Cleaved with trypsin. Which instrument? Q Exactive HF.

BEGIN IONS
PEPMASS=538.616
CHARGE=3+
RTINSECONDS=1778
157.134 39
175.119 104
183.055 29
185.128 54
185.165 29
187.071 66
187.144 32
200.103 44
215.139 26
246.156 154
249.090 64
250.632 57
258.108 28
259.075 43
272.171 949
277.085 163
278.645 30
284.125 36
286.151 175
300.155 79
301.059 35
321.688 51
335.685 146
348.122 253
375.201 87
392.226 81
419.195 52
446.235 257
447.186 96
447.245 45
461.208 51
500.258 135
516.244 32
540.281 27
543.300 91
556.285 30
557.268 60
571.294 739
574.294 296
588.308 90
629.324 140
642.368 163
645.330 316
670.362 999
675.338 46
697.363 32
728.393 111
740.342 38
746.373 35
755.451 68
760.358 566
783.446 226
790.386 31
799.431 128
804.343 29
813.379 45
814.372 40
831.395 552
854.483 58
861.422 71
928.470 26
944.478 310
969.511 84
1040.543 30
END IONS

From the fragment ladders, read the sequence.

A precursor at m/z 538.616 with charge 3+ means a neutral mass of 1612.826 Da.

Beginning at water plus a proton (19.018), read the y ions from the C-terminus:
y1 175.119: +156.101 = R
y2 246.156: +71.037 = A
y3 375.201: +129.045 = E
y4 446.235: +71.034 = A
y5 574.294: +128.059 = Q
y6 645.330: +71.036 = A
y7 760.358: +115.028 = D
y8 831.395: +71.037 = A
y9 944.478: +113.083 = L/I
Taking the last y ion from MH+ leaves 669.36 = an unread stretch

Starting from a proton (1.007), the b series reads from the N-terminus:
b 500.258: +499.251 = an unread stretch
b 571.294: +71.036 = A
b 670.362: +99.068 = V
b 783.446: +113.084 = L/I
b 854.483: +71.037 = A
b 969.511: +115.028 = D
b 1040.543: +71.032 = A

These steps get as far as [499.251 Da]AVLADAQAEAR, leaving the gaps open. Leu and Ile weigh the same, so both are written L.

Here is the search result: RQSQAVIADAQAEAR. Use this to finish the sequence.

- RQSQ: calculated 499.250, observed 499.251
Its calculated mass is 1612.828 Da, and the precursor gives 1612.826.

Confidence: near certain
Fragment ions: y_1 at 175.119, y_2 at 246.156, y_3 at 375.201, y_4 at 446.235, y_5 at 574.294, y_6 at 645.330, y_7 at 760.358, y_8 at 831.395, y_9 at 944.478, b_4 at 500.258, b_4(2+) at 250.632, b_5 at 571.294, b_5(2+) at 286.151, b_6 at 670.362, b_6(2+) at 335.685, b_7 at 783.446, b_7(2+) at 392.226, b_8 at 854.483, b_9 at 969.511, b_10 at 1040.543, y_5-H2O at 556.285, y_5-NH3 at 557.268, y_5-H2O(2+) at 278.645, y_8-H2O at 813.379, y_8-NH3 at 814.372, a_5 at 543.300, a_6 at 642.368, a_7 at 755.451, int(IA-CO) at 157.134, int(IA) at 185.128, int(AD) at 187.071, int(QA) at 200.103, int(ADA) at 258.108, int(IAD) at 300.155
Likely interfering peptide: M[+15.9949]EAVLEDPR [z=2] - y_2 at 272.171, b_2 at 277.085, b_3 at 348.122, y_4 at 516.244, y_5 at 629.324, y_6 at 728.393, y_7 at 799.431, b_7 at 804.343, y_8 at 928.470